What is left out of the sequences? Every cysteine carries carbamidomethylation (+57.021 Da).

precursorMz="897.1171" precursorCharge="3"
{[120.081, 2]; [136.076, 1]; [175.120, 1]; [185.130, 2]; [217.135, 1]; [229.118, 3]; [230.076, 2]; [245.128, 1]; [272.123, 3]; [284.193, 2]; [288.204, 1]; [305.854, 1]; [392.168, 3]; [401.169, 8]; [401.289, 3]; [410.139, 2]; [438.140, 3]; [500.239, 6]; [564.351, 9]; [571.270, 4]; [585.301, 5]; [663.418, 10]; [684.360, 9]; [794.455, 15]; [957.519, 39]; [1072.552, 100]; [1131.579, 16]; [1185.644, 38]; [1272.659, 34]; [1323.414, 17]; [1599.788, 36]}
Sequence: GDVEVLAINDPFM(+15.99)SLDYMVYLLR (confident)
Modifications: oxidation on M13 | Formula: C122H189N27O37S2 | Monoisotopic mass: 2688.3179 Da | Precursor error: +4.3 ppm | Cleavages seen: 14 of 22 | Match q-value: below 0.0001 | Observed mass: 2688.329 Da
Assigned peaks: {"175.120": "y1", "288.204": "y2", "401.289": "y3", "564.351": "y4", "663.418": "y5", "794.455": "y6", "957.519": "y7", "1072.552": "y8", "1185.644": "y9", "1272.659": "y10", "272.123": "b3", "401.169": "b4", "500.239": "b5", "684.360": "b7", "1599.788": "b15-H2O", "185.130": "internal LA", "217.135": "internal PF-CO", "229.118": "internal VE", "230.076": "internal ND", "245.128": "internal PF", "392.168": "internal PFM(+15.99)", "410.139": "internal DYM", "120.081": "immonium F", "136.076": "immonium Y"}

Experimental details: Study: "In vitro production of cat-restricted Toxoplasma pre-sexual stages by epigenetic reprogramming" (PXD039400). Species listed for the study: Homo sapiens and Toxoplasma gondii RH. Experimental condition: strain: RH AP2XII-1 mAID / AP2XI-2 mAID; material: infected human foreskin fibroblast cells; genotype: AP2XII-1 and AP2XI-2 conditional double knockdown (auxin-inducible degron); treatment: indole-3-acetic acid (AP2 depletion); time: 48 h; medium: DMEM with 10% fetal bovine serum. Protein digestion was performed with trypsin. Data acquired on Q Exactive HF.